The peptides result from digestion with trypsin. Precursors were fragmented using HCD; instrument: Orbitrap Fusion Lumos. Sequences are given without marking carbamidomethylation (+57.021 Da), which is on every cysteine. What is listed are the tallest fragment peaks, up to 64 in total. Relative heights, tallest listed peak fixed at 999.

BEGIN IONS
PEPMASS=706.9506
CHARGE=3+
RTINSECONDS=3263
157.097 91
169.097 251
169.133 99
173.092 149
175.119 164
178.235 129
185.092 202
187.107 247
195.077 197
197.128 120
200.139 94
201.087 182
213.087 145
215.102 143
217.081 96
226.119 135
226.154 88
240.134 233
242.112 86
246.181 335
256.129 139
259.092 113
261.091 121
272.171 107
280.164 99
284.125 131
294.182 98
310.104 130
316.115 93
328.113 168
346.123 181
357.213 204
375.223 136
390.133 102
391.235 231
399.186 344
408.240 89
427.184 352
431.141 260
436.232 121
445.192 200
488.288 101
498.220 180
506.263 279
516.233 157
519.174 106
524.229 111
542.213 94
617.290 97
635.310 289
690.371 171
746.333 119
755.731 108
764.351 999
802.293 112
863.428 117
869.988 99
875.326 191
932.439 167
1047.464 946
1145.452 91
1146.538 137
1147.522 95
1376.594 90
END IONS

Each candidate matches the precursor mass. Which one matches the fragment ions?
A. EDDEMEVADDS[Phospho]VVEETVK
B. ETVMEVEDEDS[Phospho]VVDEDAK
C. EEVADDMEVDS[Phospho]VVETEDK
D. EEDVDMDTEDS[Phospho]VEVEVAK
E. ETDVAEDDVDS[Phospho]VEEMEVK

The answer is E, ETDVAEDDVDS[Phospho]VEEMEVK. Matched ions (b and y): 1 for A, 0 for B, 1 for C, 1 for D and 12 for E.

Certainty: confident, 99%
Annotation: 173.09 [AE-CO internal], 187.11 [DV-CO internal], 201.09 [AE internal], 213.09 [b2-H2O], 215.10 [DV internal], 217.08 [TD internal], 246.18 [y2], 259.09 [EE internal], 261.09 [EM internal], 316.12 [AED internal], 328.11 [b3-H2O], 346.12 [b3], 357.21 [y3-H2O], 375.22 [y3], 390.13 [EEM internal], 427.18 [b4-H2O], 431.14 [AEDD internal], 445.19 [b4], 498.22 [b5-H2O], 506.26 [y4], 516.23 [b5], 519.17 [EEME internal], 524.23 [y9-H3PO4 2+], 617.29 [y5-H2O], 635.31 [y5], 746.33 [y6-H2O], 764.35 [y6], 802.29 [y13 2+], 863.43 [y7], 875.33 [b8], 932.44 [y8-H3PO4], 1047.46 [y9-H3PO4], 1145.45 [y9], 1146.54 [y10-H3PO4], 1376.59 [y12-H3PO4]